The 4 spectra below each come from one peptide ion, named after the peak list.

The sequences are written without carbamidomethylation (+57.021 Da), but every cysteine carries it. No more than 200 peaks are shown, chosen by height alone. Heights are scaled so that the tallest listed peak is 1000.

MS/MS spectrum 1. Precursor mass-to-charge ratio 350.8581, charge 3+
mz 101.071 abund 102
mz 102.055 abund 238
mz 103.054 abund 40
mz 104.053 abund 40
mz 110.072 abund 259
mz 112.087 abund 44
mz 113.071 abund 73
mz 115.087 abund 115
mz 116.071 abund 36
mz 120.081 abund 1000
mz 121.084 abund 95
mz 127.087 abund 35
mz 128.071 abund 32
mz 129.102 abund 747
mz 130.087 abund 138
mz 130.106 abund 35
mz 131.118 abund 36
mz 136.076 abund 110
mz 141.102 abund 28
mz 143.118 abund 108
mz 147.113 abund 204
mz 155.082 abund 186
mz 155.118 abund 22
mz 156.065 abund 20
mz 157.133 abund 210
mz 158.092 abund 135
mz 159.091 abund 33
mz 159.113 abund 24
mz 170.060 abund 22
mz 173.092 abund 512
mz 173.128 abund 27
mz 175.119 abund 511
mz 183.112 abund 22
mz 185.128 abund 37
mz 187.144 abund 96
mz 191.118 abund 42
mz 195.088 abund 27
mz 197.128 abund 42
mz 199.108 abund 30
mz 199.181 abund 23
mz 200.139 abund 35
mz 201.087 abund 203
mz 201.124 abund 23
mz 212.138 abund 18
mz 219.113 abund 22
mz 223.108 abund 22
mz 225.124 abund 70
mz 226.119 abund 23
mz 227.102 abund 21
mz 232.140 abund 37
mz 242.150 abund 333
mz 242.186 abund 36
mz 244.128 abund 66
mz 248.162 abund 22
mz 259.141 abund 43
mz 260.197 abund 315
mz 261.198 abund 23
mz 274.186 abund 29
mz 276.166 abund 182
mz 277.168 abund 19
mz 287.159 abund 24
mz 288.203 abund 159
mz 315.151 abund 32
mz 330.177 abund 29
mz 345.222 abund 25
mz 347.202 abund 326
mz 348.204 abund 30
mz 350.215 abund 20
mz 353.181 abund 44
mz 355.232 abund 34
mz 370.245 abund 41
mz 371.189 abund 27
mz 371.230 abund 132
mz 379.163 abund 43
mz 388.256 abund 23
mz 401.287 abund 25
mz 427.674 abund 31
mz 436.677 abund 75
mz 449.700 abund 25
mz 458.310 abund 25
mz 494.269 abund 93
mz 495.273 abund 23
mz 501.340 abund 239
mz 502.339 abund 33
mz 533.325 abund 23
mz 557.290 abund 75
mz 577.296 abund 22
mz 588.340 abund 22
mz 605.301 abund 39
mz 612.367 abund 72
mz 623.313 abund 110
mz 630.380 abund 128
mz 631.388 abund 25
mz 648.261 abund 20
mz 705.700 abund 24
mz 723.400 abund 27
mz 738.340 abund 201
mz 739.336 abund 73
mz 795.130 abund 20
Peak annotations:
175.119 → y1
276.166 → y2
347.202 → y3
494.269 → y4
623.313 → y5
738.340 → y6
185.128 → b2
557.290 → b5
158.092 → y1-NH3
259.141 → y2-NH3
330.177 → y3-NH3
605.301 → y5-H2O
157.133 → a2
102.055 → imm E
112.087 → imm R-NH3
120.081 → imm F
121.084 → imm F M+1
277.168 → y2 M+1
348.204 → y3 M+1
495.273 → y4 M+1
Top candidate: ALKDEFATR
Probability: 99%
Other contenders: none in contention
Modified residues: none
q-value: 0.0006
Protein's organism: Neurospora crassa

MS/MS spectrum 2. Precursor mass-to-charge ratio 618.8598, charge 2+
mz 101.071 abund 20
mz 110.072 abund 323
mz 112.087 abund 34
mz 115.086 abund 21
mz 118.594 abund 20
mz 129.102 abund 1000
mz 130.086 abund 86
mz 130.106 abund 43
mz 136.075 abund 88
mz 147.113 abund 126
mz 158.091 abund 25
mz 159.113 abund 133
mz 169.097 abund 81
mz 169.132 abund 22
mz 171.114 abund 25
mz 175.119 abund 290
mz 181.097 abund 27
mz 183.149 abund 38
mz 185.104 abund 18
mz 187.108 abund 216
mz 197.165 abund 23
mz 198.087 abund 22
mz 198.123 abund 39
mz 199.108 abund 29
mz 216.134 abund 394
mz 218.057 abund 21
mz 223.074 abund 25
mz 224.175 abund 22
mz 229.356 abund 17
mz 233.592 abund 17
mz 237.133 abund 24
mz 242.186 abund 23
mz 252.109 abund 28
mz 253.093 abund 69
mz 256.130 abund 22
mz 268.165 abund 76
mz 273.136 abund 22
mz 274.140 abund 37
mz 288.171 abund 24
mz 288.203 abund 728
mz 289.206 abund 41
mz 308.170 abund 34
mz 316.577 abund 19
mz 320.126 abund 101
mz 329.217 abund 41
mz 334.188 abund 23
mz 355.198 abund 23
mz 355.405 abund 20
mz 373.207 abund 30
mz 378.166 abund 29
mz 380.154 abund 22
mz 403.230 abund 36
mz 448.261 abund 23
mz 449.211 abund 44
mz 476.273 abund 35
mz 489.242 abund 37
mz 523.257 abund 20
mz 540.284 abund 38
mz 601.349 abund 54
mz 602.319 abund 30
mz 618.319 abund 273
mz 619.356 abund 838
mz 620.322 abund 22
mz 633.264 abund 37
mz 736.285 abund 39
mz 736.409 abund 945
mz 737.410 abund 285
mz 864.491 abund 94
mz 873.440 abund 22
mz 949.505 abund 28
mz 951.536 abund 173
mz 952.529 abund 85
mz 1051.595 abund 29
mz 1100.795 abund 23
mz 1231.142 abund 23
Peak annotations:
175.119 → y1
288.203 → y2
403.230 → y3
540.284 → y4
736.409 → y6
951.536 → y8
476.273 → y8^2+
187.108 → b2
373.207 → b4
949.505 → b9
158.091 → y1-NH3
523.257 → y4-NH3
169.097 → b2-H2O
268.165 → b3-H2O
355.198 → b4-H2O
159.113 → a2
198.123 → internal-SK-H2O
216.134 → internal-SK
237.133 → internal-VH
253.093 → internal-HD
256.130 → internal-SVS-H2O
274.140 → internal-SVS
334.188 → internal-PVH
449.211 → internal-PVHD
110.072 → imm H
112.087 → imm R-NH3
289.206 → y2 M+1
737.410 → y6 M+1
Top candidate: VSVSKPVHDLR
Probability: 99%
Other contenders: none in contention
Modified residues: none
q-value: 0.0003
Protein's organism: Neurospora crassa

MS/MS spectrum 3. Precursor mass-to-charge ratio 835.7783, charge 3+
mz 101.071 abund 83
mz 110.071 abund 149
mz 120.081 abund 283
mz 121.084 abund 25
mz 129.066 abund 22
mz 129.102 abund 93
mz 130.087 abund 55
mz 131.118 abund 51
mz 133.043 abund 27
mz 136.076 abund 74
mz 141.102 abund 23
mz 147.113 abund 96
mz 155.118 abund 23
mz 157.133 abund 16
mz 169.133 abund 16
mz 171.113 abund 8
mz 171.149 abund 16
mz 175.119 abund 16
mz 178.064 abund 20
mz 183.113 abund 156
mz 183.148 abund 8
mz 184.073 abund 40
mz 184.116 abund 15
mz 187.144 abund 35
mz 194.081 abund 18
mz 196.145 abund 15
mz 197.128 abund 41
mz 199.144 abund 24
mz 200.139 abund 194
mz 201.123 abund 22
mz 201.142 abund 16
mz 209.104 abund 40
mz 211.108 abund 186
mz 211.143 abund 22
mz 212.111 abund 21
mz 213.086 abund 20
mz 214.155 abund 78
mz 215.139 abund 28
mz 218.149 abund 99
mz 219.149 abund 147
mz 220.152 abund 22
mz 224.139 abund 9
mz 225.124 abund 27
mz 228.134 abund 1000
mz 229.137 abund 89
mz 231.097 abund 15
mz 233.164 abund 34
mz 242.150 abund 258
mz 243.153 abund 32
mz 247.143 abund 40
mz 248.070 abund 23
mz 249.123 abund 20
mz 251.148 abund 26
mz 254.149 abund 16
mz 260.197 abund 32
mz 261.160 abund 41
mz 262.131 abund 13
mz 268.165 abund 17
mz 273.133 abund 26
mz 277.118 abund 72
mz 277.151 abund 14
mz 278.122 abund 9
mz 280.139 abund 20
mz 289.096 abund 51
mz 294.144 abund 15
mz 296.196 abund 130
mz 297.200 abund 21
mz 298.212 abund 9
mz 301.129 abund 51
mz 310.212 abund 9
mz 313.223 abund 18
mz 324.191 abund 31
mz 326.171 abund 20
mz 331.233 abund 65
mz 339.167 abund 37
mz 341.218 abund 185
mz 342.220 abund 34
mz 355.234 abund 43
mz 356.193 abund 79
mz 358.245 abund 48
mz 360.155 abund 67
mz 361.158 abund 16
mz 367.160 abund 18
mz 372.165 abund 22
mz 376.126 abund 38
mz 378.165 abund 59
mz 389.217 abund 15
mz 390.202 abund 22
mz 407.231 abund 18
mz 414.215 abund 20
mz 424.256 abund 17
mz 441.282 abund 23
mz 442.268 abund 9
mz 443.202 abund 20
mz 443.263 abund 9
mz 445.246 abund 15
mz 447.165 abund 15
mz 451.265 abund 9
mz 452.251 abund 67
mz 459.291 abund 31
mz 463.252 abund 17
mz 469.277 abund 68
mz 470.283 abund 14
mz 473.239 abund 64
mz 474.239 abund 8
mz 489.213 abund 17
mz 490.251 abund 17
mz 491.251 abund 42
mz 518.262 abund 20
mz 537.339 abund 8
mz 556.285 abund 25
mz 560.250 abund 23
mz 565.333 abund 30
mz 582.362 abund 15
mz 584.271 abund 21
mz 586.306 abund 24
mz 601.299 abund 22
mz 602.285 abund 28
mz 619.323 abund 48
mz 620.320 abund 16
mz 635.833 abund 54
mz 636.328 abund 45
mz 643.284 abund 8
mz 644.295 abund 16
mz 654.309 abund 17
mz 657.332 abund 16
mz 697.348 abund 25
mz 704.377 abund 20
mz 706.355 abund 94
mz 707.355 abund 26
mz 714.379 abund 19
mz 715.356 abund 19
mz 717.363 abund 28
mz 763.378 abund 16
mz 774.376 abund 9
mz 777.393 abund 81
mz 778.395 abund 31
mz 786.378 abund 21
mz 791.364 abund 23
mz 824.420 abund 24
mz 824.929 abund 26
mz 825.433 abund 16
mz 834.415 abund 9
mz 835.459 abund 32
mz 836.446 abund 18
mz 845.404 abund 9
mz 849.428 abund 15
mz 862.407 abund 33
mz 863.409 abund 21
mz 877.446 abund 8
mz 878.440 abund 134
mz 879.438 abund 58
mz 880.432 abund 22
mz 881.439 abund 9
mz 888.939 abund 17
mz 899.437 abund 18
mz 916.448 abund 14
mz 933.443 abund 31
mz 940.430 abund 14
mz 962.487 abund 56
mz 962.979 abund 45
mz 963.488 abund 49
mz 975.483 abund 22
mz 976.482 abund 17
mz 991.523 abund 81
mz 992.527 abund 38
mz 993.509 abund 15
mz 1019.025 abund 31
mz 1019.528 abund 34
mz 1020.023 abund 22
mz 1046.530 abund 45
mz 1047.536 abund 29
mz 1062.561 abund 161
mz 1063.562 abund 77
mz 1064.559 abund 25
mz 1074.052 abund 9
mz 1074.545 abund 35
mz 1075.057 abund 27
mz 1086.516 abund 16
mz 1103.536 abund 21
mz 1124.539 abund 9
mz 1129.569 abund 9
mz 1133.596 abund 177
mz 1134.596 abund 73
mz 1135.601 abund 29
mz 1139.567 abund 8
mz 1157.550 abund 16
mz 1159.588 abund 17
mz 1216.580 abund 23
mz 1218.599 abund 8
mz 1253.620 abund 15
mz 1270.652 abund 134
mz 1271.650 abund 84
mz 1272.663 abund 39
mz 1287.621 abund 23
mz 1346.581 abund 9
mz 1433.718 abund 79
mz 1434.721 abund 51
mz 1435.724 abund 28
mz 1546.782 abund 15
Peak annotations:
147.113 → y1
218.149 → y2
331.233 → y3
459.291 → y4
619.323 → y5
706.355 → y6
777.393 → y7
878.440 → y8
991.523 → y9
1062.561 → y10
1133.596 → y11
1270.652 → y12
635.833 → y12^2+
1433.718 → y13
717.363 → y13^2+
962.487 → y17^2+
1019.025 → y18^2+
228.134 → b2
341.218 → b3
469.277 → b4
582.362 → b5
129.102 → y1-H2O
130.087 → y1-NH3
201.123 → y2-NH3
441.282 → y4-H2O
442.268 → y4-NH3
1253.620 → y12-NH3
1074.052 → y19-H2O^2+
1074.545 → y19-NH3^2+
211.108 → b2-NH3
324.191 → b3-NH3
451.265 → b4-H2O
452.251 → b4-NH3
565.333 → b5-NH3
200.139 → a2
313.223 → a3
187.144 → internal-TI-CO
197.128 → internal-TI-H2O
209.104 → internal-HA
213.086 → internal-ET-H2O
214.155 → internal-IQ-CO
215.139 → internal-TI
231.097 → internal-ET
233.164 → internal-IF-CO
242.150 → internal-IQ
248.070 → internal-SC
249.123 → internal-FE-CO
261.160 → internal-IF
273.133 → internal-YH-CO
277.118 → internal-FE
280.139 → internal-HAA
289.096 → internal-CQ
301.129 → internal-YH
355.234 → internal-IQI
356.193 → internal-NIQ
360.155 → internal-FET-H2O
372.165 → internal-YHA
376.126 → internal-SCQ
378.165 → internal-FET
389.217 → internal-QIF
390.202 → internal-IFE
414.215 → internal-IYH
443.202 → internal-YHAA
447.165 → internal-ASCQ
489.213 → internal-SCQL
491.251 → internal-IFET
518.262 → internal-QIFE
101.071 → imm Q
110.071 → imm H
120.081 → imm F
133.043 → imm C(cam)
136.076 → imm Y
121.084 → imm F M+1
201.142 → a2 M+1
212.111 → b2-NH3 M+1
229.137 → b2 M+1
243.153 → internal-IQ M+1
278.122 → internal-FE M+1
342.220 → b3 M+1
361.158 → internal-FET-H2O M+1
470.283 → b4 M+1
707.355 → y6 M+1
778.395 → y7 M+1
879.438 → y8 M+1
992.527 → y9 M+1
1019.528 → y18^2+ M+1
1020.023 → y18^2+ M+2
1063.562 → y10 M+1
1064.559 → y10 M+2
1134.596 → y11 M+1
1135.601 → y11 M+2
1271.650 → y12 M+1
1272.663 → y12 M+2
1434.721 → y13 M+1
1435.724 → y13 M+2
Top candidate: LNIQIFETIYHAALTASCQLAK
Probability: 99%
Other contenders: none in contention
Modified residues: only the fixed ones
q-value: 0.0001
Protein's organism: Neurospora crassa

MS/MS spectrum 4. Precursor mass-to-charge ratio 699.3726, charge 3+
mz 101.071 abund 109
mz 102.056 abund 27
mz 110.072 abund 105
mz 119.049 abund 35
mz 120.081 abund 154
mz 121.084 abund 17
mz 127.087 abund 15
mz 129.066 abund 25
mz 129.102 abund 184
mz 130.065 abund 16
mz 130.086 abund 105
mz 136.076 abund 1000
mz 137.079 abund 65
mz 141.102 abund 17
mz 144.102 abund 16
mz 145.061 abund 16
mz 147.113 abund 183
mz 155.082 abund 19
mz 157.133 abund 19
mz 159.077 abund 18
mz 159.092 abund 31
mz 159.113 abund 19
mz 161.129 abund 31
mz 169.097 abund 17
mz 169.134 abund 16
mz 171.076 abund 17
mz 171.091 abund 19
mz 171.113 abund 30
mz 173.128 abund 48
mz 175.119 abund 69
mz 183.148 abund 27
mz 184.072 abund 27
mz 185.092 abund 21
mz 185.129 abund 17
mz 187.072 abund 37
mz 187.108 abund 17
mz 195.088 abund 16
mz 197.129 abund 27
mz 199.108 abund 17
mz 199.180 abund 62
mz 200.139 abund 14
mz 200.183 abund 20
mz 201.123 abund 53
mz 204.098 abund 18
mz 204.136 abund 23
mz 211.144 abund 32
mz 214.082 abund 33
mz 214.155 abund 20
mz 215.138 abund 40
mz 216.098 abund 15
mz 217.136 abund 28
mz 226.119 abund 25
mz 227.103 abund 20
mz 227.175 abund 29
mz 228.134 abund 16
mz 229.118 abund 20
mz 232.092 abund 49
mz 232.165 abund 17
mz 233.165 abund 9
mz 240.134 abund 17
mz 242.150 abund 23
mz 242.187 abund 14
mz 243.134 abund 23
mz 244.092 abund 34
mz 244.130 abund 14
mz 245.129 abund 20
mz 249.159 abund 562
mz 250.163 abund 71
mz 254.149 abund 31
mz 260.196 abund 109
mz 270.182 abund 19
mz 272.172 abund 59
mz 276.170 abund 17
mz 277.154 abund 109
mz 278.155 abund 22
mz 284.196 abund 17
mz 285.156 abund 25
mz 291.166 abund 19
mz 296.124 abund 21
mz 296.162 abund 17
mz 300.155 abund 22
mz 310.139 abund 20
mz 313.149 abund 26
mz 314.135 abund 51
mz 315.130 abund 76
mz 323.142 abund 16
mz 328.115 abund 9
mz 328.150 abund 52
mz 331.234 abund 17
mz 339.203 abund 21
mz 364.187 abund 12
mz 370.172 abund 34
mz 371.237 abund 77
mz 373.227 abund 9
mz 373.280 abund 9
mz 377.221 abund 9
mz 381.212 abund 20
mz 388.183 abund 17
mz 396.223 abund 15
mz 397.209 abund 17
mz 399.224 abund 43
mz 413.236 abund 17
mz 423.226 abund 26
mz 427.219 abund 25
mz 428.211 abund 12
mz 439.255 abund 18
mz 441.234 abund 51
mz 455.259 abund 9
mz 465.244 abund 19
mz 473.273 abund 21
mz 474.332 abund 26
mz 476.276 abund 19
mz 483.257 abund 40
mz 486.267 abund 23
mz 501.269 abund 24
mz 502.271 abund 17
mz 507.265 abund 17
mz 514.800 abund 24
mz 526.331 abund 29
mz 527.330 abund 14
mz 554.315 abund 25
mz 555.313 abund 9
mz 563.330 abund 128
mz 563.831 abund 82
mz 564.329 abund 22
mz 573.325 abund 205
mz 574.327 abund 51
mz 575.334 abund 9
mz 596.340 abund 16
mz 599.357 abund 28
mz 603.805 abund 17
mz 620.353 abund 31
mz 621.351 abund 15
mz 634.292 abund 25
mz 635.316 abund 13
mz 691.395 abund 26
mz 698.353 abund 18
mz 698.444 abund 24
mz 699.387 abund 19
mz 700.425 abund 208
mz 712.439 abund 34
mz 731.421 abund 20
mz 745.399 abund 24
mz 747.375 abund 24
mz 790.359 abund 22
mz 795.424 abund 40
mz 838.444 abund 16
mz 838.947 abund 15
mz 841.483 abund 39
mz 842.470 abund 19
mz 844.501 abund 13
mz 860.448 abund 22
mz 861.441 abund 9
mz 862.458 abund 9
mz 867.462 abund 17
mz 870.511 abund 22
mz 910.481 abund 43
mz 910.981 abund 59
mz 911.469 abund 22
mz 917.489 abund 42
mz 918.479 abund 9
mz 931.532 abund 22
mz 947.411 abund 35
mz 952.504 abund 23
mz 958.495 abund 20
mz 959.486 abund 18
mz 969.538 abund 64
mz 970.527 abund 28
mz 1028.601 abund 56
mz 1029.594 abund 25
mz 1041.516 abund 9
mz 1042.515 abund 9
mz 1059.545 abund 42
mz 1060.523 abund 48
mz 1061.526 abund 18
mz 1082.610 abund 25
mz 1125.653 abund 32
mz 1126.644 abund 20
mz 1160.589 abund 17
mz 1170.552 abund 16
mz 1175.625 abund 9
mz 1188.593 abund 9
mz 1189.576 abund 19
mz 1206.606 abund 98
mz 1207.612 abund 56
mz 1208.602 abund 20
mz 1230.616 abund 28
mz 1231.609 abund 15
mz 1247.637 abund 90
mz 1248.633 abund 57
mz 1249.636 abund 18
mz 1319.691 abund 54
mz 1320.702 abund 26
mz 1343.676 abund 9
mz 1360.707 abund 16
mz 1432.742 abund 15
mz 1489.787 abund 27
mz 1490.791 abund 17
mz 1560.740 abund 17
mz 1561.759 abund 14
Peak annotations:
147.113 → y1
260.196 → y2
476.276 → y4
573.325 → y5
958.495 → y8
1059.545 → y9
1206.606 → y10
603.805 → y10^2+
1319.691 → y11
1489.787 → y13
745.399 → y13^2+
838.444 → y15^2+
910.481 → y17^2+
277.154 → b2
364.187 → b3
129.102 → y1-H2O
130.086 → y1-NH3
242.187 → y2-H2O
1041.516 → y9-H2O
1042.515 → y9-NH3
1188.593 → y10-H2O
1189.576 → y10-NH3
249.159 → a2
145.061 → internal-SG
159.113 → internal-SV-CO
169.097 → internal-SV-H2O
171.113 → internal-GL
173.128 → internal-LS-CO
185.092 → internal-PS
187.108 → internal-SV
199.180 → internal-LI-CO
201.123 → internal-LS
214.082 → internal-SGS-H2O
215.138 → internal-EI-CO
216.098 → internal-TN
226.119 → internal-GSV-H2O
227.175 → internal-LI
232.092 → internal-SGS
243.134 → internal-EI
244.130 → internal-GSV
270.182 → internal-VGL
284.196 → internal-GLI
296.124 → internal-PSE-H2O
314.135 → internal-PSE
427.219 → internal-PSEI
102.056 → imm E
120.081 → imm F
136.076 → imm Y
121.084 → imm F M+1
137.079 → imm Y M+1
200.183 → internal-LI-CO M+1
250.163 → a2 M+1
278.155 → b2 M+1
574.327 → y5 M+1
575.334 → y5 M+2
838.947 → y15^2+ M+1
910.981 → y17^2+ M+1
1207.612 → y10 M+1
1320.702 → y11 M+1
1490.791 → y13 M+1
Top candidate: YLSGSVGLIFTNRDPSEIK
Probability: 99%
Other contenders: none in contention
Modified residues: none
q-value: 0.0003
Protein's organism: Neurospora crassa

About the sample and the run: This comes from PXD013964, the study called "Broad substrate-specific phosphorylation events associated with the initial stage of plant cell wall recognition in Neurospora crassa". Sample organism: Neurospora crassa. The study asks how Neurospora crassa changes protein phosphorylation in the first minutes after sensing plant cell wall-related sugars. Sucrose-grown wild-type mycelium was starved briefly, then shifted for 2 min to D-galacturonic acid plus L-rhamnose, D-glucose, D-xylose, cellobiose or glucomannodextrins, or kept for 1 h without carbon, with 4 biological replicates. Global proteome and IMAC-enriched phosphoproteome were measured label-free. Recorded for this sample: strain: FGSC 2489; genotype: wild type; medium: Vogel's salts, pre-grown on 2% sucrose; treatment: glucomannodextrins; dose: 2 mM; time: 2 minute. Proteolysis was carried out with trypsin. Analysis was carried out on Q Exactive.